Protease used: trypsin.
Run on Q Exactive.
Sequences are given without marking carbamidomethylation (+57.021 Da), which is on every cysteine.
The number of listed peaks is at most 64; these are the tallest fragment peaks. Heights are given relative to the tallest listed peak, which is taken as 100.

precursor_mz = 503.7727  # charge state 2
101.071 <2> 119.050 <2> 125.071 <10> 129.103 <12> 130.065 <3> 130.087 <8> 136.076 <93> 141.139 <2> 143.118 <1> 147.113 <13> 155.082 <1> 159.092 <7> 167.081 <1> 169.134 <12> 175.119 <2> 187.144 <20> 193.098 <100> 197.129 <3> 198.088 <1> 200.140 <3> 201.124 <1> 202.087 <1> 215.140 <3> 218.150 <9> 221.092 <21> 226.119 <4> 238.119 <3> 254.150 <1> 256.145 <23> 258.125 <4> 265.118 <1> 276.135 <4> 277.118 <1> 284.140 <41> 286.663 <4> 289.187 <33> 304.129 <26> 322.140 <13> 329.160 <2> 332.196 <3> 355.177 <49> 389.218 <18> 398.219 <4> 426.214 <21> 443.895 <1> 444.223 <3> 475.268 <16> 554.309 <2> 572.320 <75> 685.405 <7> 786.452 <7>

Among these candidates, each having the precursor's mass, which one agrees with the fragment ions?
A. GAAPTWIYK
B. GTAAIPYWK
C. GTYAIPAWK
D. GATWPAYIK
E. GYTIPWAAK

E: GYTIPWAAK. b and y ions matched in the spectrum: 2 for A, 3 for B, 4 for C, 3 for D and 10 for E.

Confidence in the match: high, 99%
Ion assignments: 129.103 -> y1-H2O+ | 130.087 -> y1-NH3+ | 136.076 -> immonium Y | 147.113 -> y1+ | 159.092 -> immonium W | 187.144 -> internal TI-CO | 193.098 -> a2+ | 197.129 -> internal TI-H2O | 200.140 -> y2-H2O+ | 201.124 -> y2-NH3+ | 215.140 -> internal TI | 218.150 -> y2+ | 221.092 -> b2+ | 256.145 -> internal PW-CO | 258.125 -> internal WA | 265.118 -> internal YT | 284.140 -> internal PW | 286.663 -> y5++ | 289.187 -> y3+ | 304.129 -> b3-H2O+ | 322.140 -> b3+ | 329.160 -> internal WAA | 355.177 -> internal PWA | 426.214 -> internal PWAA | 475.268 -> y4+ | 572.320 -> y5+ | 685.405 -> y6+ | 786.452 -> y7+